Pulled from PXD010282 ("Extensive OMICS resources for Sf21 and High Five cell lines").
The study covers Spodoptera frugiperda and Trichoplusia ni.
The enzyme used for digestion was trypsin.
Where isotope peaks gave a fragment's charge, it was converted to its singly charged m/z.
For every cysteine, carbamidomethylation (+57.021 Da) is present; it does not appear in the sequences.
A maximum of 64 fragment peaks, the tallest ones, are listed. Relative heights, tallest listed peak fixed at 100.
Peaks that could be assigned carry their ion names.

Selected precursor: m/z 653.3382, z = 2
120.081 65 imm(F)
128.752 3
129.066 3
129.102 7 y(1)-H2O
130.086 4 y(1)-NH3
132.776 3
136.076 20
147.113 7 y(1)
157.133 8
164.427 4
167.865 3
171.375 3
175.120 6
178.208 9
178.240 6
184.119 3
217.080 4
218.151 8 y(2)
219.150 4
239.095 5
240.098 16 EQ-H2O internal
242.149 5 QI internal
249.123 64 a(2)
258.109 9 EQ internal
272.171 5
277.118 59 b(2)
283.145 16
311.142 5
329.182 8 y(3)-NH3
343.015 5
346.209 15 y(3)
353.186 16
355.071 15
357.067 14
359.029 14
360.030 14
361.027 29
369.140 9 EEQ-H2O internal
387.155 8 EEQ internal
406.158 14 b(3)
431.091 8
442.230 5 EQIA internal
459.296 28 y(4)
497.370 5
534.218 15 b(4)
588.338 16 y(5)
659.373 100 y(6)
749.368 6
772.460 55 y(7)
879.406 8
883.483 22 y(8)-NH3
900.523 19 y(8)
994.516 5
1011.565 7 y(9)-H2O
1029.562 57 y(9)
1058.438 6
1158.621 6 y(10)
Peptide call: FEEQIAELQAK (confident)
Modified residues: none; Precursor mass error: +0.5 ppm; Protein match: Nucleoprotein TPR (LOC113495827, A0A7E5VQQ7); Location: 1532-1542; Taxon: Trichoplusia ni; Observed mass: 1304.662 Da